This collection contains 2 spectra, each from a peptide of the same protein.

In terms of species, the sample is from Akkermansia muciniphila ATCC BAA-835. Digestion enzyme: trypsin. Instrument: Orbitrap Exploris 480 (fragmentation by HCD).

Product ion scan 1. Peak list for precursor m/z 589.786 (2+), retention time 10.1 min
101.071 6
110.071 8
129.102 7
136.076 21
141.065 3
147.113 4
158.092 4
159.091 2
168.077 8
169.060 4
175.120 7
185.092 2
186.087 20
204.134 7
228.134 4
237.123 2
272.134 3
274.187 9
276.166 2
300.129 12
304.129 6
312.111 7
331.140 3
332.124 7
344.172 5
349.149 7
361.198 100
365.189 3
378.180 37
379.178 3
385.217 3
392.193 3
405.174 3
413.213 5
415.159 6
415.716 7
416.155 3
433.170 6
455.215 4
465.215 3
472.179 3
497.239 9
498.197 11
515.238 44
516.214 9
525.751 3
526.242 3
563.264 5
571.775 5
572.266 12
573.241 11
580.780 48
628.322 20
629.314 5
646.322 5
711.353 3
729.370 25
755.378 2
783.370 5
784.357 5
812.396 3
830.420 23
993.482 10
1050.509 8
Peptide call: QGYTTIHC(pam)GK
Confidence: high, 90%
Matched peaks: 101.07 a1, 110.07 imm H, 129.10 y1-H2O, 136.08 imm Y, 147.11 y1, 158.09 a2, 168.08 b2-H2O, 169.06 b2-NH3, 186.09 b2, 204.13 y2, 312.11 int(HC(pam)), 331.14 b3-H2O, 332.12 b3-NH3, 349.15 b3, 365.19 y6^2, 378.18 y3, 392.19 b7-H2O^2, 415.72 y7^2, 433.17 b4-NH3, 497.24 y8^2, 515.24 y4, 525.75 y9^2, 526.24 int(TIHC(pam)), 580.78 p-H2O^2, 628.32 y5, 646.32 b6-H2O, 711.35 y6-H2O, 729.37 y6, 783.37 b7-H2O, 784.36 b7-NH3, 830.42 y7, 993.48 y8, 1050.51 y9

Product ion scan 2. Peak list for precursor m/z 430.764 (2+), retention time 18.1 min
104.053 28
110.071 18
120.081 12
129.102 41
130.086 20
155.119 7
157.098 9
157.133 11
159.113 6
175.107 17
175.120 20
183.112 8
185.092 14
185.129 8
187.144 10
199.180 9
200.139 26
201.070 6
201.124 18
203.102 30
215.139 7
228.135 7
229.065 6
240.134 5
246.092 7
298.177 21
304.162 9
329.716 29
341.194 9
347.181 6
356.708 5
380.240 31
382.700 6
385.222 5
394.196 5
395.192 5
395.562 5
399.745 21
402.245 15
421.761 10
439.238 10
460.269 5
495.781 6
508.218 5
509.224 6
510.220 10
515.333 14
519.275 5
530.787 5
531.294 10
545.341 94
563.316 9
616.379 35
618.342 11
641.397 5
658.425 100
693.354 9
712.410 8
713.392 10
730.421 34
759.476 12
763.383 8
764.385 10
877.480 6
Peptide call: TTLLKER
Confidence: high, 95%
Matched peaks: 175.11 a2, 175.12 y1, 185.09 b2-H2O, 187.14 int(TL-CO), 203.10 b2, 215.14 int(TL), 298.18 b3-H2O, 304.16 y2, 329.72 y5^2, 380.24 y6^2, 421.76 p-H2O^2, 545.34 y4, 641.40 y5-NH3, 658.43 y5, 759.48 y6

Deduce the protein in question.
Sulfatase (Amuc_1755, B2UML7).

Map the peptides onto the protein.
QGYTTIHCGK (185-194), TTLLKER (525-531).

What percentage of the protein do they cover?
17 of the 562 residues, or 3%.